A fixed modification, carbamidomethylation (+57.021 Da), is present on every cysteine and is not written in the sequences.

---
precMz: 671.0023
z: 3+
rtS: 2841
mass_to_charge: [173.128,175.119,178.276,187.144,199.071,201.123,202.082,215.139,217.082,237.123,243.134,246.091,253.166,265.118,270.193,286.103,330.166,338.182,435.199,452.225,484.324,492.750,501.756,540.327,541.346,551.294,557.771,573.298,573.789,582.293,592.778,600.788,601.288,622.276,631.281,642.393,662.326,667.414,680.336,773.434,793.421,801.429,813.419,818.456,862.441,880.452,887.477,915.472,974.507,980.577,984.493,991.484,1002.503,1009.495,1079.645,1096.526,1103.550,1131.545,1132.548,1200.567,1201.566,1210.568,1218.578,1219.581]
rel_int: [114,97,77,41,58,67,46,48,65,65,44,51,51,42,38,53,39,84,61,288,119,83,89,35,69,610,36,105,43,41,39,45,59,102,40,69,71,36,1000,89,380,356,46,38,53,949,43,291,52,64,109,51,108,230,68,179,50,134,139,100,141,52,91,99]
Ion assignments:
ion	m/z
y1	175.119
y2	338.182
y3	452.225
y4	551.294
y5	680.336
y6	793.421
y7	880.452
y8	1009.495
y9	1096.526
y10	1210.568
b2	270.193
b4	484.324
b5	541.346
b7	801.429
b8	915.472
b9	1002.503
b9 2+	501.756
b10	1131.545
b11	1218.578
y3-NH3	435.199
y5-H2O	662.326
y7-H2O	862.441
y8-H2O	991.484
b2-NH3	253.166
b9-H2O	984.493
b9-H2O 2+	492.750
b11-H2O	1200.567
b11-H2O 2+	600.788
a7	773.434
a8	887.477
a9	974.507
a10	1103.550
internal SL-CO	173.128
internal TL-CO	187.144
internal SE-H2O	199.071
internal SL	201.123
internal NS	202.082
internal TL	215.139
internal SE	217.082
internal LE	243.134
internal MN	246.091
internal ESL	330.166
b11-H2O 2+ M+1	601.288
b10 M+1	1132.548
b11-H2O M+1	1201.566
b11 M+1	1219.581
Call: IRTLGEMNSESLEVNYR
Probability correct: 0.99
Mods: none
Chemical formula: C84H139N25O30S
Calculated mass: 2009.9840 Da
Precursor mass error: +0.5 ppm
Intensity explained: 88%
Bonds covered: 13 of 16
Organism: Saccharomyces cerevisiae

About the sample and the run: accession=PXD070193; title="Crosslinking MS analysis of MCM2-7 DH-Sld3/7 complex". Sampled organism(s): Saccharomyces cerevisiae. Sample conditions: run type: fraction series; material: purified MCM2-7 double hexamer-Sld3/Sld7 protein complex; treatment: BS3 crosslinking; dose: 5 mM BS3; extract: tryptic peptides, size exclusion enriched crosslinked peptides; fraction: SEC fraction 10. Enzyme used for proteolysis: trypsin. Instrument = Orbitrap Fusion Lumos.